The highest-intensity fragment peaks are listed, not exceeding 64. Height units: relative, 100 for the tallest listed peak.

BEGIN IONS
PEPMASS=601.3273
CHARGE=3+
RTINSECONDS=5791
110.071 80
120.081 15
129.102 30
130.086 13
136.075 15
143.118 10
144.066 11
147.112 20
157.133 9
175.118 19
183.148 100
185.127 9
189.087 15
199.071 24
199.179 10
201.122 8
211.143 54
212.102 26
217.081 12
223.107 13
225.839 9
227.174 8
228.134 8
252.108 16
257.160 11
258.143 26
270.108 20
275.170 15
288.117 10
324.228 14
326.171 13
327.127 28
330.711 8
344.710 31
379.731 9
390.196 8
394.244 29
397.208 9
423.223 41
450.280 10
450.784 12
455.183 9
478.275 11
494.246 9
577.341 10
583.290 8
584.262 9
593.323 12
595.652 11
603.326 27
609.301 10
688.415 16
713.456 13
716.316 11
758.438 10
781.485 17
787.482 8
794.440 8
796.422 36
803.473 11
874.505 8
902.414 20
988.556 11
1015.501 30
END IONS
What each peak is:
110.071  Imm-H
129.102  y1-H2O
130.086  y1-NH3
147.112  y1
183.148  a2
199.179  internal II-CO
201.122  internal IS
211.143  b2
212.102  internal PN
227.174  internal II
228.134  internal IN
252.108  internal NH
257.160  y2-H2O
258.143  y2-NH3
275.170  y2
324.228  b3
327.127  internal DPN
344.710  b6++
390.196  y3
394.244  b7++
450.784  b8++
478.275  internal IINH
584.262  y5-NH3
595.652  p-NH3+++
688.415  b6
716.316  y6
787.482  b7
796.422  y14++
902.414  y8
1015.501  y9
Match: PIIINHVISVDPNDQK 99%
Mods: none; Molecular formula: C80H132N22O25; Monoisotopic mass: 1800.9734 Da; Bond coverage: 9 of 15; Source protein: SWI/SNF-related matrix-associated actin-dependent regulator of chromatin subfamily D member 1 (SMARCD1, Q96GM5); Specificity: one end was not made by the enzyme; Order not fixed by the main ion series: P1-I2, I4-H6, S9-V10, D11-N13

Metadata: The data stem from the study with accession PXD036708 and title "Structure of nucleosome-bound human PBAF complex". The origin of the sample is Homo sapiens. Recorded for this sample: strain: Expi293F; material: purified recombinant PBAF complex bound to acetylated nucleosome; treatment: DSS cross-linking with ADP-BeF3. Proteolysis: trypsin. Instrument = Q Exactive; fragmentation = HCD.